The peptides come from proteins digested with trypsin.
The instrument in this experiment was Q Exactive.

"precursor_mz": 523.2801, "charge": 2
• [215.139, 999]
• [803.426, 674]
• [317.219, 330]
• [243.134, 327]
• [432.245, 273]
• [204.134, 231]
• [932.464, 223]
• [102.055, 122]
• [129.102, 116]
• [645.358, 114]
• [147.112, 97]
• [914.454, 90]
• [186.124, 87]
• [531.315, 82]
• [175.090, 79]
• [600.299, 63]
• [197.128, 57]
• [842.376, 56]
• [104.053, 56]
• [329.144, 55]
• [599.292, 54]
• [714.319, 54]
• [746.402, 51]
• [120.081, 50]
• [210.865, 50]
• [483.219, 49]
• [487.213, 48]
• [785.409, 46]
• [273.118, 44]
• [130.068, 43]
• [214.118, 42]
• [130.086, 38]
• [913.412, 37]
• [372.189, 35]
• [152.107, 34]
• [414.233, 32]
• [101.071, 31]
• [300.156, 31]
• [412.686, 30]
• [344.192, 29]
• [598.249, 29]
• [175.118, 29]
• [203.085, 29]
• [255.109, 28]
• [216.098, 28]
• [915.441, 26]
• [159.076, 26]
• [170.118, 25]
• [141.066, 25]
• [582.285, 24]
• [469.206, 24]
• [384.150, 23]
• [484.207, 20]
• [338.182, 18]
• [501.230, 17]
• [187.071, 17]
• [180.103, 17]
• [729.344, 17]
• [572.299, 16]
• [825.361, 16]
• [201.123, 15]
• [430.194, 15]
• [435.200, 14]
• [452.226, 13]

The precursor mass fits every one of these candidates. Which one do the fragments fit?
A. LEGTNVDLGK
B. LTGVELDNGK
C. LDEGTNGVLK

Option: A; peptide: LEGTNVDLGK.

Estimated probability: 99%
Identified fragments: y1 at 147.112 | y2 at 204.134 | y3 at 317.219 | y4 at 432.245 | y5 at 531.315 | y6 at 645.358 | y7 at 746.402 | y8 at 803.426 | y9 at 932.464 | b2 at 243.134 | b3 at 300.156 | b7 at 729.344 | y1-H2O at 129.102 | y1-NH3 at 130.086 | y2-H2O at 186.124 | y4-H2O at 414.233 | y8-H2O at 785.409 | y9-H2O at 914.454 | y9-NH3 at 915.441 | a2 at 215.139 | internal GT-H2O at 141.066 | internal GT at 159.076 | internal EG at 187.071 | internal NV at 214.118 | internal TN at 216.098 | internal GTN-H2O at 255.109 | internal GTN at 273.118 | internal NVD at 329.144 | internal GTNV at 372.189 | internal TNVD at 430.194 | E immonium at 102.055